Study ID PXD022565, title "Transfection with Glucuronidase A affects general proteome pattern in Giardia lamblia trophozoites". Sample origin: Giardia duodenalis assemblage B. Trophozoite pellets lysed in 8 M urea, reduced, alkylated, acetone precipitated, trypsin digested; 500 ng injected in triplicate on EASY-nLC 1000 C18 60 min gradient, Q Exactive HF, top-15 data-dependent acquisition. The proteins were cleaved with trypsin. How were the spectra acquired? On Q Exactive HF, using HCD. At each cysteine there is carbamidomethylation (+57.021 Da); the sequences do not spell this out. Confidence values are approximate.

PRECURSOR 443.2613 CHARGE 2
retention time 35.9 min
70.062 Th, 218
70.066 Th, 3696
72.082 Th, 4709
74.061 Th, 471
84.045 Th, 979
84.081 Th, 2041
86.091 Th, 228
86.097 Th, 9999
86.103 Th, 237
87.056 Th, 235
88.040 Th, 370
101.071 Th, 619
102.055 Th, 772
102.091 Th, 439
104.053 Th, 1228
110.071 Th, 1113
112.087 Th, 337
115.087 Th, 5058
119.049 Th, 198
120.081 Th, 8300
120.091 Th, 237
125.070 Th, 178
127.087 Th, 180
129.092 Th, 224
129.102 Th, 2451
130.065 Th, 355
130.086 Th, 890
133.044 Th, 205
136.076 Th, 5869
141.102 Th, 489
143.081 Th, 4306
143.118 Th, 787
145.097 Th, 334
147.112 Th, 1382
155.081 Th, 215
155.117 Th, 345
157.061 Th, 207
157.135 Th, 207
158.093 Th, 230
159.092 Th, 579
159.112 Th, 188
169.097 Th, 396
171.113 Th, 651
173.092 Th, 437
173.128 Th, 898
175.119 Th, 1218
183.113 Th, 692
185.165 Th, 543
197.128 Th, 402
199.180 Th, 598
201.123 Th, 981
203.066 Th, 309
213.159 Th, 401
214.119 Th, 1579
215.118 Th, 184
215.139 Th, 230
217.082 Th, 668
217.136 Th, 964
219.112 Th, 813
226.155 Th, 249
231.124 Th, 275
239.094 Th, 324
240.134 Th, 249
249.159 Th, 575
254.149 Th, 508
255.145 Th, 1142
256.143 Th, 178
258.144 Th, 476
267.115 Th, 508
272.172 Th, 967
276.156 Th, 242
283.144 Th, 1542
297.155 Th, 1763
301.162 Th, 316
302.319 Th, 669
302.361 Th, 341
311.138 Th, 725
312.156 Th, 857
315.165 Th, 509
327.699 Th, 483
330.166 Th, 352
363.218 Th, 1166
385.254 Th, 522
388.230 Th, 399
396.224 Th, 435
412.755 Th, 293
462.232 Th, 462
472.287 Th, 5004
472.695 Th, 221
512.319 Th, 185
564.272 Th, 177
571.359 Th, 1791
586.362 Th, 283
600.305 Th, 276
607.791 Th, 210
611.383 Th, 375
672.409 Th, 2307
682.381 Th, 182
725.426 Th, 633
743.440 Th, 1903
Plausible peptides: {"KDASVLPR": "80%", "KDAVSLPR": "15%"}
These differ by one swap of neighbours.
Peaks accounted for (best match): 70.066 (imm(P)), 72.082 (imm(V)), 84.081 (imm(K-17)), 86.097 (imm(L/I)), 88.040 (imm(D)), 112.087 (imm(R-17)), 158.093 (y1-17), 175.119 (y1), 240.134 (ASV-18 internal), 255.145 (y2-17), 258.144 (ASV internal), 272.172 (y2), 297.155 (b3-18), 315.165 (b3), 385.254 (y3), 571.359 (y5)
Apparently also in the isolation window: RIEIVLPDAAAR, 3+, precursor 441.93. Ions: 388.230 (y4), 512.319 (b4), 600.305 (y6), 611.383 (b5)